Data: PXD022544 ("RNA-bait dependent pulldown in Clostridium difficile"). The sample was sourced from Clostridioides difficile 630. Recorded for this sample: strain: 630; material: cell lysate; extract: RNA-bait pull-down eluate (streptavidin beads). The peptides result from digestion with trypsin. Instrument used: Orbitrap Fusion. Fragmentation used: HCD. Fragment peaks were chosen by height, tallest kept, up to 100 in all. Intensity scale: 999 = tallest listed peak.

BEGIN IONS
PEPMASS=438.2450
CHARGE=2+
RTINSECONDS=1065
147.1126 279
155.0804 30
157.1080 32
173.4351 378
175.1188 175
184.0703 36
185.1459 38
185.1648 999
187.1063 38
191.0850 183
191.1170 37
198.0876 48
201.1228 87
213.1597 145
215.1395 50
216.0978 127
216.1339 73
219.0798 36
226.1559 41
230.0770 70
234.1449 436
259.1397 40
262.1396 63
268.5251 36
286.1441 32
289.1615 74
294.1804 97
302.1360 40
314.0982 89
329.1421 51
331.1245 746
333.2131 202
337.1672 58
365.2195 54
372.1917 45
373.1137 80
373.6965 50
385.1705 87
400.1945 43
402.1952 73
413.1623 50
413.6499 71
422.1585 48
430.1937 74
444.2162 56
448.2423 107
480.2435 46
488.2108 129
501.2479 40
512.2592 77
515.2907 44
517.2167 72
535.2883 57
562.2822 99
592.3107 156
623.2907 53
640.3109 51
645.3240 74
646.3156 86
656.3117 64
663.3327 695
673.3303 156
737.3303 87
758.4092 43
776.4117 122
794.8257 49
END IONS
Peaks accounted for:
147.11  y1 +K
234.14  y2 +S
333.21  y3 +V
448.24  y4 +D
562.28  y5 +N
663.33  y6 +T
776.41  y7 +I
213.16  b2 +VI
216.13  y2-18
645.32  y6-18
758.41  y7-18
185.16  a2
187.11  internal-VS
198.09  internal-TN-18
215.14  internal-IT
216.10  internal-TN
230.08  internal-ND
302.14  internal-DVS
331.12  internal-TND
430.19  internal-TNDV
Hits: {"VITNDVSK": "99%"}
Chemical formula: C37H66N10O14
Theoretical neutral mass: 874.4760 Da
Precursor error: -0.6 ppm
Intensity explained: 57%
Bond coverage: 7 of 7
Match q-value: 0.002
Protein match: Cell surface protein cwp19 (cwp19, Q183K2)
Observed mass: 874.475 Da